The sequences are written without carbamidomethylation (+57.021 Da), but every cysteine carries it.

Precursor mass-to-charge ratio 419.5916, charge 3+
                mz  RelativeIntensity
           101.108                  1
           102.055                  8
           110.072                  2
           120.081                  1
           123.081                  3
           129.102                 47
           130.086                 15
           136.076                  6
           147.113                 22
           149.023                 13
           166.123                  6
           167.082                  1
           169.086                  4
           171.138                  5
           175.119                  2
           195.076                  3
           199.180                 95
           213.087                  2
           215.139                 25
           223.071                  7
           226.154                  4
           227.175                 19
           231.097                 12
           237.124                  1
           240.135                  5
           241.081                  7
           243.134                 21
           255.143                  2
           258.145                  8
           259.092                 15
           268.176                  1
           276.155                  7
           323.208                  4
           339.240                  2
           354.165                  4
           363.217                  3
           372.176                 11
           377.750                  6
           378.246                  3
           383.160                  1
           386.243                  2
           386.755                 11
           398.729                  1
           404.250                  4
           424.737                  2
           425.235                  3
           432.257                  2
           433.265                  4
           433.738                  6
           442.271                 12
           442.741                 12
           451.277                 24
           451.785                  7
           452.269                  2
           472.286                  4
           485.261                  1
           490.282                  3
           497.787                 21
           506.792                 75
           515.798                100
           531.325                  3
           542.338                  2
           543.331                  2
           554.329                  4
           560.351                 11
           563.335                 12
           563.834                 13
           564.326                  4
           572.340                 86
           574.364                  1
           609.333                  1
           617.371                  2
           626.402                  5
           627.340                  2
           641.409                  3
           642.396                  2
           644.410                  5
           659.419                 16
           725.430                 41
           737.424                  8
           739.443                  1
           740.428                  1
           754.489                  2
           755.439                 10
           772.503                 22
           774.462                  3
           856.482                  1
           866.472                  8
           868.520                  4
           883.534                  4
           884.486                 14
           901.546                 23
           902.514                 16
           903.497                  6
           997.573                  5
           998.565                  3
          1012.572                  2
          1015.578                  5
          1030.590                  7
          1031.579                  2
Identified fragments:
515.798: y8²⁺
199.180: a2
572.340: y9²⁺
506.792: y8-H2O²⁺
129.102: y1-H2O
215.139: internal LE-CO
451.277: y7²⁺
901.546: y7
147.113: y1
772.503: y6
243.134: internal LE
227.175: b2
659.419: y5
130.086: y1-NH3
259.092: internal EE
563.834: y9-H2O²⁺ isotope
231.097: internal EE-CO
563.335: y9-H2O²⁺
442.271: y7-H2O²⁺
372.176: internal LEE
560.351: y4
386.755: y6²⁺
102.055: Imm-E
258.145: y2-H2O
241.081: internal EE-H2O
1030.590: y8
276.155: y2
377.750: y6-H2O²⁺
883.534: y7-H2O
354.165: internal LEE-H2O
404.250: y3
641.409: y5-H2O
378.246: y6-NH3²⁺
754.489: y6-H2O
1012.572: y8-H2O
386.243: y3-H2O
642.396: y5-NH3
542.338: y4-H2O
101.108: Imm-K
485.261: b4
Call: LLEELVRKEK
Certainty: 99%
Modified residues: none
Formula: C56H101N15O17
Calculated monoisotopic mass: 1255.7500 Da
Precursor mass error: +2.4 ppm
Intensity explained: 72%
Protein match: Mitogen-activated protein kinase kinase kinase 5 (MAP3K5, Q99683)
Protein positions: 1255-1264
Protein's organism: Homo sapiens
Measured neutral mass: 1255.753 Da
Order not shown by the fragments: none

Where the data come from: Source organism: Homo sapiens. Recorded for this sample: tag: TAP. Digested with trypsin. The experiment used HCD for fragmentation.